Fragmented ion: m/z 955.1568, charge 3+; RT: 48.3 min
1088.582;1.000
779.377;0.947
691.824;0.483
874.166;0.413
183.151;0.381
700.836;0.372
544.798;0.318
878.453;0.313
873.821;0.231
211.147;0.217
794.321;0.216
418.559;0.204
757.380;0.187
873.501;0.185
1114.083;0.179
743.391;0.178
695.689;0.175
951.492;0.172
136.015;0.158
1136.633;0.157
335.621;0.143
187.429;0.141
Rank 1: QALALDELHMYDIYVPIVPEFQMK (confidence 0.60) / another sequence or form (confidence 0.40)
Ion assignments:
1088.582;1.000 [y9]
779.377;0.947 [y6]
691.824;0.483 [b12-H2O^2]
874.166;0.413 [?]
183.151;0.381 [PI-CO internal]
700.836;0.372 [b12^2]
544.798;0.318 [y9^2]
878.453;0.313 [y7]
873.821;0.231 [?]
211.147;0.217 [PI internal]
794.321;0.216 [?]
418.559;0.204 [?]
757.380;0.187 [b13^2]
873.501;0.185 [?]
1114.083;0.179 [?]
743.391;0.178 [?]
695.689;0.175 [?]
951.492;0.172 [?]
136.015;0.158 [?]
1136.633;0.157 [?]
335.621;0.143 [?]
187.429;0.141 [?]

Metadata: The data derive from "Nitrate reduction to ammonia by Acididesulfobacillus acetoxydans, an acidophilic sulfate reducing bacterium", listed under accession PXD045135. The sample derives from Acididesulfobacillus acetoxydans. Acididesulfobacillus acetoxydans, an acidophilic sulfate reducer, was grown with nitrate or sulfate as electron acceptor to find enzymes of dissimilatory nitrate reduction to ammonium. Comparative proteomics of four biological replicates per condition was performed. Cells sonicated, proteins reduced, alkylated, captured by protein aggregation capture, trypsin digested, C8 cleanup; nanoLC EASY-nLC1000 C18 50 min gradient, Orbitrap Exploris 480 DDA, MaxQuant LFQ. Conditions of this sample: strain: DSM 29876; material: cells; medium: anoxic basal medium with glycerol and yeast extract; time: mid-exponential phase; treatment: nitrate as electron acceptor (20 mM nitrate). Proteolysis: trypsin. Fragment spectra were generated by HCD and measured on Orbitrap Exploris 480.